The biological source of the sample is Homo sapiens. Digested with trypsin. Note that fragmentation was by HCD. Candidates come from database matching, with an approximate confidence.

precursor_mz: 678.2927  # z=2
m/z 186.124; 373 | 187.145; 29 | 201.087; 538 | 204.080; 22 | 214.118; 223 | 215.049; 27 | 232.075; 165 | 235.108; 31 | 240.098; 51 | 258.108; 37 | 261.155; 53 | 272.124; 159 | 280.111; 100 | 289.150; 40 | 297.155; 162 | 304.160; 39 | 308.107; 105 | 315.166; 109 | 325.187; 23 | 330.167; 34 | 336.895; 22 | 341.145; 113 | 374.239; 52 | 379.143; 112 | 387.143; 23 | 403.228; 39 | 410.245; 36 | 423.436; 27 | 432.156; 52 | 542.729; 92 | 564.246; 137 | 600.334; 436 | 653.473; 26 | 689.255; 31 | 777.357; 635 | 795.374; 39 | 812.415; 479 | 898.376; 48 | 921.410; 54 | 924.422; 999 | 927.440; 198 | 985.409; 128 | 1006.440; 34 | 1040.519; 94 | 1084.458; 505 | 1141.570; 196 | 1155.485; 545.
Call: AEAC[Carbamidomethyl]FVN[Deamidated]C[Carbamidomethyl]VER
Reliability: 99%
Calculated monoisotopic mass: 1354.5646 Da
Intensity explained: 55%
Protein: Mitochondrial import inner membrane translocase subunit Tim8 A (TIMM8A, O60220)
Residues: 59-69
Organism: Homo sapiens
Neutral mass: 1354.571 Da
Interpreted peaks:
201.09,b2
204.08,int. AC[Carbamidomethyl]-CO
232.08,int. AC[Carbamidomethyl]
272.12,b3
280.11,int. C[Carbamidomethyl]F-CO
304.16,y2
308.11,int. C[Carbamidomethyl]F
379.14,int. AC[Carbamidomethyl]F
403.23,y3
432.16,b4
542.73,y8(2+)
777.36,y6
924.42,y7
1084.46,y8
1155.49,y9